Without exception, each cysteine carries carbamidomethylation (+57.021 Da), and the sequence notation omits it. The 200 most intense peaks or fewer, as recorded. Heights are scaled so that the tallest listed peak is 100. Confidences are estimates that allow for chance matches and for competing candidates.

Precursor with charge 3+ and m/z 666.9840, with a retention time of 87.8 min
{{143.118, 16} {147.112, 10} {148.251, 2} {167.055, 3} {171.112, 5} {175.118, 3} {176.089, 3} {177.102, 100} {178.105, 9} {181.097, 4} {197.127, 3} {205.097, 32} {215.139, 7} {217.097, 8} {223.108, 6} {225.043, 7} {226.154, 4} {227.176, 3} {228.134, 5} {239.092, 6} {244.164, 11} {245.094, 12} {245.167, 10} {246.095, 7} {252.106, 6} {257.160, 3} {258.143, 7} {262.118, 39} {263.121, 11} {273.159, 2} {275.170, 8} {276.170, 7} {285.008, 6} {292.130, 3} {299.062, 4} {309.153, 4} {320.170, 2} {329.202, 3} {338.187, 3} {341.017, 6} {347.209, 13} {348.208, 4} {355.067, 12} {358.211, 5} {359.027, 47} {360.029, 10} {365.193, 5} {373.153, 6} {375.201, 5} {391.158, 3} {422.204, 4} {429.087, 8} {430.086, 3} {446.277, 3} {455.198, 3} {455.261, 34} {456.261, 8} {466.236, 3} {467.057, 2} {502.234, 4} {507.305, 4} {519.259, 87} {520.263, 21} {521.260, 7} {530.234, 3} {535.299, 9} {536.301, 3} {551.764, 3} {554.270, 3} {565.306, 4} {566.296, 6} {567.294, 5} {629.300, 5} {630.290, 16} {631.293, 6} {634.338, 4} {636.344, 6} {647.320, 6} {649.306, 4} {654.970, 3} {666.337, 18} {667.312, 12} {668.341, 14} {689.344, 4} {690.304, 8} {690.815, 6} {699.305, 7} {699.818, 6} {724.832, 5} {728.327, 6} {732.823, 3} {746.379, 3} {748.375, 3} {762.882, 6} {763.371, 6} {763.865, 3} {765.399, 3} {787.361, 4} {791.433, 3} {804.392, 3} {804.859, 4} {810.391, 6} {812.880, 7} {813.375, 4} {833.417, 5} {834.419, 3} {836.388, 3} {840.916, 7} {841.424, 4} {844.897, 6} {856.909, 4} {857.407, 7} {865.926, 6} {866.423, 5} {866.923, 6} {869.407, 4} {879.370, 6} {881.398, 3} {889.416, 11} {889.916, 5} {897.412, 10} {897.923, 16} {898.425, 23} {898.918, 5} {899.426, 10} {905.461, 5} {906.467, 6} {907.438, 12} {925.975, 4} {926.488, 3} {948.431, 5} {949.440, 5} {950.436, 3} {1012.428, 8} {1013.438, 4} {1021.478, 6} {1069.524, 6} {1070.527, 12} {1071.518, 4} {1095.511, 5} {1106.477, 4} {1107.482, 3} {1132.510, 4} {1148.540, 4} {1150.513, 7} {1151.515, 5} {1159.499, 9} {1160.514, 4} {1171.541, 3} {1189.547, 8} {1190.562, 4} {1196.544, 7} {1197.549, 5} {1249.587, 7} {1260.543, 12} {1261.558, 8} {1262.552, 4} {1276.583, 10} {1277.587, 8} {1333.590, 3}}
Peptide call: GFGILNHTFDSYQPM[Oxidation]QK
Estimated probability: 99%
PTMs: oxidation on M15 | Error: -0.2 ppm | Matched intensity: 52% | Protein's organism: Bacillus atrophaeus | Observed mass: 1997.930 Da
Assigned peaks: y1 +K at 147.112, y2 +Q at 275.170, y3 +M[Oxidation] at 422.204, y4 +P at 519.259, y5 +Q at 647.320, y6 +Y at 810.391, y7 +S at 897.412, y8 +D at 1012.428, y9 +F at 1159.499, y10 +T at 1260.543, y11 2+ +H at 699.305, y13 2+ +LN at 812.880, y14 2+ +I at 869.407, y15 2+ +G at 897.923, b2 +GF at 205.097, b3 +G at 262.118, b4 +I at 375.201, b10 2+ at 551.764, b11 +S at 1189.547, y2-H2O at 257.160, y2-NH3 at 258.143, y4-CH4SO at 455.261, y4-NH3 at 502.234, y5-NH3 at 630.290, y6-CH4SO at 746.379, y9-CH4SO at 1095.511, y11-CH4SO 2+ at 667.312, y11-H2O 2+ at 690.304, y15-CH4SO 2+ at 865.926, y15-NH3 2+ at 889.416, b11-H2O at 1171.541, a2 at 177.102, int. GI-CO at 143.118, int. GI at 171.112, int. IL at 227.176, int. LN at 228.134, int. PM[Oxidation] at 245.094, int. NH at 252.106, int. YQ at 292.130, int. LNH at 365.193, int. QPM[Oxidation] at 373.153, int. LNHT at 466.236, a2 M+1 at 178.105, b3 M+1 at 263.121, y4-CH4SO M+1 at 456.261, y4 M+1 at 520.263, y5-NH3 M+1 at 631.293, y13 2+ M+1 at 813.375, y15-CH4SO 2+ M+1 at 866.423, y15-CH4SO 2+ M+2 at 866.923, y15-NH3 2+ M+1 at 889.916, y15 2+ M+1 at 898.425, y8 M+1 at 1013.438
Apparently also in the isolation window: FGLGVFKVENGSEATESVK, charge 3, m/z 666.68; its peaks: y6 at 634.338, y9 at 907.438, y10 at 1021.478, y11 at 1150.513, y12 at 1249.587

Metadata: Sampled organism(s): Bacillus atrophaeus ATCC 9372. The sample: strain: ATCC 9372; material: spores; extract: SDS-PAGE single band, trypsin digest. The enzyme used for digestion was trypsin. The mass spectrometer used for acquisition was Q Exactive HF.